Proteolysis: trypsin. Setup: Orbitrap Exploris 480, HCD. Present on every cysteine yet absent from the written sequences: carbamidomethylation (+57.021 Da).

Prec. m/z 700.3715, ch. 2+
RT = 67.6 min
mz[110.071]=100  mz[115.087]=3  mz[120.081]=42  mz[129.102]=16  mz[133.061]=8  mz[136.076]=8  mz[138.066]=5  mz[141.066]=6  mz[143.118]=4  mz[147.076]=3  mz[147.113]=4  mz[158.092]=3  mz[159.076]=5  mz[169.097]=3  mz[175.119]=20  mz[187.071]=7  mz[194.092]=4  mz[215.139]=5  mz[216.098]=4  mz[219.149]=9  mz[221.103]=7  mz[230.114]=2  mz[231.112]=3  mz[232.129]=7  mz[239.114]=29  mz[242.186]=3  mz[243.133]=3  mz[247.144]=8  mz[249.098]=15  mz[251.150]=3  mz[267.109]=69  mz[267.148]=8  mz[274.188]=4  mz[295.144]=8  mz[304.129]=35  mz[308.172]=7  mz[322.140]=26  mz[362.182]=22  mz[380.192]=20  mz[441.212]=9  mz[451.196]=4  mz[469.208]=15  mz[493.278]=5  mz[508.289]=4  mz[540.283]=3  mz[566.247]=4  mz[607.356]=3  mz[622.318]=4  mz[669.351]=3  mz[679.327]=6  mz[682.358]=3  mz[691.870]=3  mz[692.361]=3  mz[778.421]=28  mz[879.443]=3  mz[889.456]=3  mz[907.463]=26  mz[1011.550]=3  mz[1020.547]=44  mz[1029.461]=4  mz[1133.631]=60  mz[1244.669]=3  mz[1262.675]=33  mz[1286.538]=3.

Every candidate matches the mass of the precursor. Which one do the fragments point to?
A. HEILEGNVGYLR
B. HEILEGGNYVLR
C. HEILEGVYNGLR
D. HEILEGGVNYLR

A, peptide HEILEGNVGYLR. The number of matched b and y ions is 12 for A, 10 for B, 10 for C and 10 for D.

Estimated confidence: 0.99
Fragment assignments: imm H 110.07, b2 267.11, y10 1133.63, y9 1020.55, y11 1262.68, a2 239.11, y7 778.42, y8 907.46, b3-H2O 362.18, b3 380.19, y1 175.12, b2-H2O 249.10, imm Y 136.08, internal EG 187.07, internal EI-CO 215.14, internal EG-CO 159.08, b4 493.28, y4 508.29, b5 622.32, internal EI 243.13, y11-H2O 1244.67, y1-NH3 158.09, y5 607.36, y8-H2O 889.46